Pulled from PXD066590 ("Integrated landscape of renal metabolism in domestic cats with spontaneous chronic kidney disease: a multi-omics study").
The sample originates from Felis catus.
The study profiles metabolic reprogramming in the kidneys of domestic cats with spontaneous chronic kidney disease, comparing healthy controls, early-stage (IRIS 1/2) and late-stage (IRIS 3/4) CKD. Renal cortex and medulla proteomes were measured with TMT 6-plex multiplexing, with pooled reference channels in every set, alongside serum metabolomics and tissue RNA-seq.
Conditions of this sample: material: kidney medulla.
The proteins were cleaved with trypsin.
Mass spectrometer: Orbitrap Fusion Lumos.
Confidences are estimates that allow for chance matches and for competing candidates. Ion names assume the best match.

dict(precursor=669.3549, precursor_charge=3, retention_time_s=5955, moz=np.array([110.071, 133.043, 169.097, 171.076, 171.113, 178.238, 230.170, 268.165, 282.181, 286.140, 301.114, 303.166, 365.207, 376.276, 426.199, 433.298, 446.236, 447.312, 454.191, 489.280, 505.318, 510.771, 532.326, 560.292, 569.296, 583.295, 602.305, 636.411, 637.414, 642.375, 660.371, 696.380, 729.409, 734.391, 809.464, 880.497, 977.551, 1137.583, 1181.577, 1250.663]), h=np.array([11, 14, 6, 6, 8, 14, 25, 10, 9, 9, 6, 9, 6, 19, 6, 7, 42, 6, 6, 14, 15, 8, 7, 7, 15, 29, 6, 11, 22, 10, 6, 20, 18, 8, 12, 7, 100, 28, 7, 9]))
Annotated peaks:
110.071	imm. H
133.043	imm. C(cam)
169.097	internal-PA
171.113	b_2
282.181	internal-PAL
286.140	b_3
301.114	internal-GDQ
446.236	y_4
454.191	b_5-NH3
489.280	y_9++
532.326	internal-PALLH
560.292	y_10-H2O++
569.296	y_10++
583.295	y_5
696.380	y_6
809.464	y_7
880.497	y_8
977.551	y_9
1137.583	y_10
1250.663	y_11
Shortlist:
#1 LGDQGIATLC[Carbamidomethyl]PALLHPSSR	0.99
Modifications: carbamidomethylation on C10
Molecular formula: C86H144N26O27S
Monoisotopic mass: 2005.0415 Da
Explained intensity: 62%
Backbone bonds with an ion: 10 of 18
Protein: Ribonuclease inhibitor (RNH1, A0ABI7W5Q9)
Organism: Felis catus